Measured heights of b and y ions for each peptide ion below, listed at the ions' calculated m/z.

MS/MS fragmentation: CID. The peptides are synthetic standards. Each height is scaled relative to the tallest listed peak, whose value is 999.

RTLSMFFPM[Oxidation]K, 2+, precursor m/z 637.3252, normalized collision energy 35
moz=391.201, h=409, label=y3+
moz=538.269, h=91, label=y4+
moz=589.313, h=45, label=b5+
moz=736.381, h=182, label=b6+
moz=883.449, h=999, label=b7+
moz=1127.538, h=91, label=b9+

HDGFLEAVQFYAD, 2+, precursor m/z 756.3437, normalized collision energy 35
moz=368.145, h=60, label=y3+
moz=385.677, h=10, label=b7++
moz=457.183, h=20, label=b4+
moz=515.214, h=100, label=y4+
moz=570.267, h=40, label=b5+
moz=572.775, h=110, label=b10++
moz=643.272, h=280, label=y5+
moz=654.306, h=619, label=b11++
moz=689.825, h=999, label=b12++
moz=699.310, h=130, label=b6+
moz=742.341, h=50, label=y6+
moz=770.347, h=70, label=b7+
moz=813.378, h=60, label=y7+
moz=869.415, h=370, label=b8+
moz=942.420, h=30, label=y8+
moz=997.474, h=240, label=b9+
moz=1055.504, h=20, label=y9+
moz=1144.542, h=210, label=b10+
moz=1307.605, h=110, label=b11+

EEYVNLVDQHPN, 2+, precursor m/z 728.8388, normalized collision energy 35
moz=230.114, h=40, label=y2+
moz=355.167, h=30, label=y6++
moz=367.172, h=40, label=y3+
moz=411.709, h=60, label=y7++
moz=468.730, h=40, label=y8++
moz=495.231, h=210, label=y4+
moz=518.265, h=10, label=y9++
moz=521.224, h=80, label=b4+
moz=599.796, h=40, label=y10++
moz=610.258, h=999, label=y5+
moz=614.286, h=40, label=b10++
moz=635.267, h=120, label=b5+
moz=662.812, h=110, label=b11++
moz=664.318, h=40, label=y11++
moz=709.326, h=599, label=y6+
moz=748.351, h=190, label=b6+
moz=822.410, h=200, label=y7+
moz=847.420, h=380, label=b7+
moz=936.453, h=260, label=y8+
moz=962.447, h=110, label=b8+
moz=1090.505, h=100, label=b9+
moz=1227.564, h=60, label=b10+

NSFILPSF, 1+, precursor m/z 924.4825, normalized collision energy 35
moz=349.151, h=350, label=b3+
moz=350.171, h=220, label=y3+
moz=462.235, h=300, label=b4+
moz=463.255, h=280, label=y4+
moz=575.319, h=999, label=b5+
moz=672.372, h=120, label=b6+
moz=723.408, h=50, label=y6+
moz=759.404, h=210, label=b7+
moz=810.440, h=80, label=y7+

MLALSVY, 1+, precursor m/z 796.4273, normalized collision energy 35
moz=316.169, h=134, label=b3+
moz=368.182, h=30, label=y3+
moz=429.253, h=134, label=b4+
moz=481.266, h=75, label=y4+
moz=516.285, h=179, label=b5+
moz=552.303, h=104, label=y5+
moz=615.353, h=999, label=b6+
moz=665.387, h=30, label=y6+